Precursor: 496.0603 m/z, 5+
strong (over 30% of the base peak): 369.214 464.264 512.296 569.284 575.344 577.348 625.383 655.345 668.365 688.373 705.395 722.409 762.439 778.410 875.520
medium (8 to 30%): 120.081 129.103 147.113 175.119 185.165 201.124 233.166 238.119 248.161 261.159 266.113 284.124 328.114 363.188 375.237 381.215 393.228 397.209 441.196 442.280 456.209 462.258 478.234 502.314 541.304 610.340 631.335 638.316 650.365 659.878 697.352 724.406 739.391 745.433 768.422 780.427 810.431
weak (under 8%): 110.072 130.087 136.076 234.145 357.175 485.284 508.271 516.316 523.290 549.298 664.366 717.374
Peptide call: QDLPNAM(+15.99)TAAEVTDKLHLHSIR, 99%
Protein: ADP-ribosylation factor (BN1205_055320, V5B319); Organism: Toxoplasma gondii; Residues whose order the peaks leave open: Q1-L3, P4-A10, T13-D14, S20-I21
Assignments: 175.119 is y1, 375.237 is y3, 512.296 is y4, 625.383 is y5, 762.439 is y6, 875.520 is y7, 502.314 is y8²⁺, 610.340 is y10²⁺, 659.878 is y11²⁺, 724.406 is y12²⁺, 357.175 is b3, 110.072 is imm(H)
Probably mixed in: VLKPDDIQLAFAR [z=3] - 393.228 is y3, 464.264 is y4, 577.348 is y5, 668.365 is b6

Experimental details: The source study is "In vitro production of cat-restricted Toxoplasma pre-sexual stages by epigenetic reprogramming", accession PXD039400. The study covers Homo sapiens and Toxoplasma gondii RH. Experimental condition: strain: RH AP2XII-1 mAID / AP2XI-2 mAID; material: infected human foreskin fibroblast cells; genotype: AP2XII-1 and AP2XI-2 conditional double knockdown (auxin-inducible degron); treatment: indole-3-acetic acid (AP2 depletion); time: 48 h; medium: DMEM with 10% fetal bovine serum. enzyme=trypsin. For these measurements the instrument was Q Exactive HF.